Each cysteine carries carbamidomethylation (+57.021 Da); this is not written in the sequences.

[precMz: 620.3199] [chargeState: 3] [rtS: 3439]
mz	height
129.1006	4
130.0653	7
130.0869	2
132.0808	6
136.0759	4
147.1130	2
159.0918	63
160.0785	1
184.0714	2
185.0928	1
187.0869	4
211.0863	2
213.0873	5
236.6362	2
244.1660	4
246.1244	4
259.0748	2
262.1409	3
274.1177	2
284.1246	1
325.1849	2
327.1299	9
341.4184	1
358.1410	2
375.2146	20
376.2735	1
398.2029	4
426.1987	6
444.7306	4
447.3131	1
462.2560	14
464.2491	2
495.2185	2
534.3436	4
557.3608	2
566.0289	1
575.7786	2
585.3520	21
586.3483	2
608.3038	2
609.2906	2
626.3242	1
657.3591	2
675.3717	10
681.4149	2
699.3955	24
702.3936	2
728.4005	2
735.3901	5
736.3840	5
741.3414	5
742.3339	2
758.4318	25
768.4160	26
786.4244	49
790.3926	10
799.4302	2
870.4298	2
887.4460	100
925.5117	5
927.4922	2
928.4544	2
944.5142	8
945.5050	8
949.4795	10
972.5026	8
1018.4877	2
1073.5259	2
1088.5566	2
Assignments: 147.11 (y1), 262.14 (y2), 462.26 (y4), 675.37 (y6), 790.39 (y7), 887.45 (y8), 1073.53 (y9), 375.21 (b3), 236.64 (b4++), 585.35 (b5), 699.40 (b6), 786.42 (b7), 972.50 (b8), 129.10 (y1-H2O), 130.09 (y1-NH3), 657.36 (y6-H2O), 870.43 (y8-NH3), 768.42 (b7-H2O), 758.43 (a7), 944.51 (a8), 185.09 (int. PD-CO), 213.09 (int. PD), 246.12 (int. SW-CO), 274.12 (int. SW), 325.18 (int. PLN), 327.13 (int. PDN), 426.20 (int. PDNV), 159.09 (W immonium)
Sequence: RFAPLNSWPDNVSLDK
ID confidence: almost certain
PTMs: none; Precursor mass error: +0.3 ppm; Intensity explained: 78%; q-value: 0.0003; From protein: Catalase-peroxidase (katG, A0A8S8ZXI8); Position in protein: 111-126; Termini: one end was not made by the enzyme

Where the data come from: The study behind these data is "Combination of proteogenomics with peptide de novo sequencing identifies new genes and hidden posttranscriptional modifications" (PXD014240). The sample analysed here came from Sordaria macrospora. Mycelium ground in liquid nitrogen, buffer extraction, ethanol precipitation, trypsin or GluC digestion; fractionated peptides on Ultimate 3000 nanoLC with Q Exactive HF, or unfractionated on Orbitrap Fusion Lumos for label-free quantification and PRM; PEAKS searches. Recorded for this sample: strain: R19027 (wild type); genotype: wild type; genome: PRJNA391581; material: mycelium; time: 7 days; medium: BMM liquid medium; method: trypsin digestion, pH 8. Protein digestion was performed with trypsin.